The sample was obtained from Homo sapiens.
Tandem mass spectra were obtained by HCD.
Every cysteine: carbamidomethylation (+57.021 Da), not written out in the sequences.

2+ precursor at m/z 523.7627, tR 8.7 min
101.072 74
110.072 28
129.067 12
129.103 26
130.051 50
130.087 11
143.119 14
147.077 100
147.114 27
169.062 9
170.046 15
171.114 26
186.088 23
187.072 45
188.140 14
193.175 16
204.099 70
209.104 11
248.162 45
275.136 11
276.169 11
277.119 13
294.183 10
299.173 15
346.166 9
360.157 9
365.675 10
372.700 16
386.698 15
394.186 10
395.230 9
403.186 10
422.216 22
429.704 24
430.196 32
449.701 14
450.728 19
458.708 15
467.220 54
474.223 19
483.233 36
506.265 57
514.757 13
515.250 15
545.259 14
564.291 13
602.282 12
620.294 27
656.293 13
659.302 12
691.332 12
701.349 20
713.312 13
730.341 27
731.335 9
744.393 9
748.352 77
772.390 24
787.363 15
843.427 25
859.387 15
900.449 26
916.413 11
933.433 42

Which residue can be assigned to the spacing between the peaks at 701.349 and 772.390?
Difference 71.041, in line with alanine (A) (residue mass 71.037).

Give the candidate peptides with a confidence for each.
LGQGAHHAAGQ
How sure: very high
Runners-up: none found

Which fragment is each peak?
147.077 → y(1) +Q
204.099 → y(2) +G
275.136 → y(3) +A
483.233 → y(5) +HA
620.294 → y(6) +H
691.332 → y(7) +A
346.166 → y(7) 2+
748.352 → y(8) +G
933.433 → y(10) +GQ
467.220 → y(10) 2+
171.114 → b(2) +LG
299.173 → b(3) +Q
564.291 → b(6) +GAH
701.349 → b(7) +H
772.390 → b(8) +A
386.698 → b(8) 2+
843.427 → b(9) +A
422.216 → b(9) 2+
900.449 → b(10) +G
450.728 → b(10) 2+
129.067 → y(1)-H2O
130.051 → y(1)-NH3
186.088 → y(2)-H2O
187.072 → y(2)-NH3
859.387 → y(9)-NH3
430.196 → y(9)-NH3 2+
916.413 → y(10)-NH3
458.708 → y(10)-NH3 2+
143.119 → a(2)
744.393 → a(8)
514.757 → precursor-H2O 2+
515.250 → precursor-NH3 2+
209.104 → internal-AH
394.186 → internal-QGAH
403.186 → internal-GAHH
101.072 → Imm-Q
110.072 → Imm-H